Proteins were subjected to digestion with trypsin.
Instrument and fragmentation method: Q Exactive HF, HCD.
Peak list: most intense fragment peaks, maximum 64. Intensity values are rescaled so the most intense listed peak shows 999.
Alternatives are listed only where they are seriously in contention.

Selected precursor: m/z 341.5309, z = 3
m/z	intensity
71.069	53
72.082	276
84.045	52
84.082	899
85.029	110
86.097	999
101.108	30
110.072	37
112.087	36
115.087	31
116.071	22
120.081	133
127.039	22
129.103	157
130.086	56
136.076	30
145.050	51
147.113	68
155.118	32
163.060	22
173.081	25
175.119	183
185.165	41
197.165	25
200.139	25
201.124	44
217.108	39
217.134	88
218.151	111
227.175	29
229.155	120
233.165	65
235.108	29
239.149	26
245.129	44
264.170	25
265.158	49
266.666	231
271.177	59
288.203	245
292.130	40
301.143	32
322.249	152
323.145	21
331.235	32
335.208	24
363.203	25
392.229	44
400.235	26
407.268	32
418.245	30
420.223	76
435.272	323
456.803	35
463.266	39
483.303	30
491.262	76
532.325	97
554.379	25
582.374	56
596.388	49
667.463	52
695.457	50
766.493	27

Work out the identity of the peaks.
175.119 y1, 288.203 y2, 435.272 y3, 532.325 y4, 266.666 y4++, 363.203 b3, 420.223 b4, 491.262 b5, 271.177 y2-NH3, 418.245 y3-NH3, 101.108 a1, 264.170 a2, 335.208 a3, 392.229 a4, 463.266 a5, 217.134 int(PF-CO), 235.108 int(YA), 245.129 int(PF), 292.130 int(YAG), 84.082 immonium K-NH3, 86.097 immonium L/I, 112.087 immonium R-NH3, 120.081 immonium F, 136.076 immonium Y

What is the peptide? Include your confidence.
KYAGAPFLR
Conf.: firm, 99%
Alternative assignments: none close